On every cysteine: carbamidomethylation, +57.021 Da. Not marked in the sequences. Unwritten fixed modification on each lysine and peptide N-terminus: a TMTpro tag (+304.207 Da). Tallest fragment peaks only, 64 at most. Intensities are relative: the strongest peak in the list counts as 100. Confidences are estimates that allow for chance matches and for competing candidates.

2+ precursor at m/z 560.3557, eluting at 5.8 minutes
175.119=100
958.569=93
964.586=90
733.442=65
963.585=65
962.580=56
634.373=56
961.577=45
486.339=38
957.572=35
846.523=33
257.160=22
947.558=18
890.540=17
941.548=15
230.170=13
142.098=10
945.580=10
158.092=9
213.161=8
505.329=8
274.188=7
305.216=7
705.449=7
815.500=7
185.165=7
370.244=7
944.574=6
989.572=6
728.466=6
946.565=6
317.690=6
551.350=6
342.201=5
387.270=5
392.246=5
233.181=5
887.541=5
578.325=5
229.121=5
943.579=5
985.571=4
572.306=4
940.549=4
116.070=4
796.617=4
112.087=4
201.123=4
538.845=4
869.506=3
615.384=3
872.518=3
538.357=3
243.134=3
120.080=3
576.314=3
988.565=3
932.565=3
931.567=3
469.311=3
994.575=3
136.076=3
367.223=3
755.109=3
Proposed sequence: SLEVIVR
ID confidence: 99%
Competing matches: n/a
Precursor error: -1.4 ppm | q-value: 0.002 | From protein: Integrin alpha-7 (ITGA7, Q13683) | Position in protein: 1037-1043 | Taxon: Homo sapiens | Neutral mass: 1118.697 Da | Residues the ladder does not order: none
Peak identities:
112.087	immonium R-NH3
158.092	y1-NH3
175.119	y1
257.160	y2-NH3
274.188	y2
305.216	tag ion
342.201	int(LEV)
370.244	y3-NH3
387.270	y3
392.246	b1
469.311	y4-NH3
486.339	y4
505.329	b2
551.350	p-H2O^2
615.384	y5
634.373	b3
705.449	a4
728.466	y6
733.442	b4
846.523	b5

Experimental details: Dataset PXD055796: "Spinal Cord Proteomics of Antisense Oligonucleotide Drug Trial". Material from Homo sapiens was analysed. Sample conditions: run type: fraction series; material: spinal cord tissue; extract: high-pH reversed-phase peptide fraction; fraction: 87. Digestion: trypsin. Tandem mass spectra were obtained on Orbitrap Astral by means of HCD fragmentation.